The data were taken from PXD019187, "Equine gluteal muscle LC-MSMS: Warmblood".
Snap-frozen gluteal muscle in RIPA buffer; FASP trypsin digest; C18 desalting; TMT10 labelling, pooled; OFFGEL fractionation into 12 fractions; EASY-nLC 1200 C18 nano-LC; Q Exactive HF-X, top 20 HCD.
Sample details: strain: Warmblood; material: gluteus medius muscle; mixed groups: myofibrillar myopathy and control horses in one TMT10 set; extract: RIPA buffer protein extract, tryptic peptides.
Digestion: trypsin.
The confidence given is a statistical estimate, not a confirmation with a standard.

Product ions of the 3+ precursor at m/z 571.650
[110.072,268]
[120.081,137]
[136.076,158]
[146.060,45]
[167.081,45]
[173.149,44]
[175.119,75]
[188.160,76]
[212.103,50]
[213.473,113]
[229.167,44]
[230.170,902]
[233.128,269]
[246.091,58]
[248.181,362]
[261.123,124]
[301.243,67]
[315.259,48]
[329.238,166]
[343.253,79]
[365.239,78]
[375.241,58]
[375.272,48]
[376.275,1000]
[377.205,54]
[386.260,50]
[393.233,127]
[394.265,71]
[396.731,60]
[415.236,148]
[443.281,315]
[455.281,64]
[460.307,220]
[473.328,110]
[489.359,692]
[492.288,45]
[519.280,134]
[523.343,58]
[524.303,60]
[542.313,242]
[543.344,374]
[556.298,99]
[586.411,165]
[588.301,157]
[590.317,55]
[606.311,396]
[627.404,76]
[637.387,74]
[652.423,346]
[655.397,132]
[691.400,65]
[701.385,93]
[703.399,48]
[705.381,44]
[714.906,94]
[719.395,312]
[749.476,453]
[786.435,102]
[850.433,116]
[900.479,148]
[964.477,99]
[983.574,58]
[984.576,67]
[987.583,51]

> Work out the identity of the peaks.
136.08	imm(Y)
230.17	tag ion
375.24	y4^2
376.28	y1
377.21	b1
455.28	b3-CH4SO
489.36	y2
519.28	b3
542.31	b4-CH4SO
588.30	b4-H2O
606.31	b4
652.42	y3
655.40	b5-CH4SO
691.40	a5
701.39	b5-H2O
719.40	b5
749.48	y4
786.44	b6-CH4SO
850.43	b6
900.48	b7-CH4SO
964.48	b7

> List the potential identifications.
[TMT6plex]-M[Oxidation]AASIMNPYIK[TMT6plex], 0.99

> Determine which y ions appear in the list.
y1, y2, y3 and y4.

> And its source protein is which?
ATP synthase peripheral stalk subunit OSCP, mitochondrial (ATP5PO, A0A9L0SXV8), residues 88 to 98.

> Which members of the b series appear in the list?
b1, b3, b4, b5, b6 and b7.